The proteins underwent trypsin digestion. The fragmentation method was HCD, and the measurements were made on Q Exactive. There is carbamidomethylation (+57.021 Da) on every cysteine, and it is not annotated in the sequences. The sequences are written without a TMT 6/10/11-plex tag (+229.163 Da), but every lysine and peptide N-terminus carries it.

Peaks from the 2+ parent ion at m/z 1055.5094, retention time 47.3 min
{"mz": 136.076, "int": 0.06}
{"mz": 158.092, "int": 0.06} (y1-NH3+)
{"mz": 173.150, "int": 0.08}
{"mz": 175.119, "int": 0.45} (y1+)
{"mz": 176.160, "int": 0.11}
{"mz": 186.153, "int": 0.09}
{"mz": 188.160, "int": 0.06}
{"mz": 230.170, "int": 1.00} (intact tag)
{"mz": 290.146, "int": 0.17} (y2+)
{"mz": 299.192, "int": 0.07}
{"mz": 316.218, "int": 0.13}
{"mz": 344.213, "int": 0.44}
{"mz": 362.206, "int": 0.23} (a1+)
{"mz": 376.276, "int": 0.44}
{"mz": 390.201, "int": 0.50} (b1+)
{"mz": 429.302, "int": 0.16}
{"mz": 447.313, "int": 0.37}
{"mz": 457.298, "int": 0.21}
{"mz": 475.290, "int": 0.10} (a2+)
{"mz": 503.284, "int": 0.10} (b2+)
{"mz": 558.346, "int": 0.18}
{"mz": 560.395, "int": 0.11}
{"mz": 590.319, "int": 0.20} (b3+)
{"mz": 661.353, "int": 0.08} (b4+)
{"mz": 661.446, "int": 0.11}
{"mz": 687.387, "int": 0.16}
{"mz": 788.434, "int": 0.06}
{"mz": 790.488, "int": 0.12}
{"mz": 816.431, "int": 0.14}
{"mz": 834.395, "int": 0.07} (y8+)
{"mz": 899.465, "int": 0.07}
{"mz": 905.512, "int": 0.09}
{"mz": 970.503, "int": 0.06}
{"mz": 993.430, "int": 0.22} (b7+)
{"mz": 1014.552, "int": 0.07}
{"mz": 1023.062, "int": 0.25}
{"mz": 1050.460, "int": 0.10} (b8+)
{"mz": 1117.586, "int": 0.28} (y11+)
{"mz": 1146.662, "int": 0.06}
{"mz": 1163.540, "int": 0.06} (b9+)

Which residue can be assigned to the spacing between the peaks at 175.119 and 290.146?
Subtraction gives 115.027, which matches the residue mass of aspartate (D) (115.027).

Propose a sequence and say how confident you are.
CLSAGCDGILGSGTLEDR
Confidence: almost certain
Likely co-fragmented peptide: NLTEEM(ox)AGLDETIAK (2+), giving 376.276 [y1+]; 447.313 [y2+]; 457.298 [b2+]; 558.346 [b3+]; 560.395 [y3+]; 661.446 [y4+]; 687.387 [b4+]; 790.488 [y5+]; 816.431 [b5+]; 905.512 [y6+]; 1146.662 [y9+]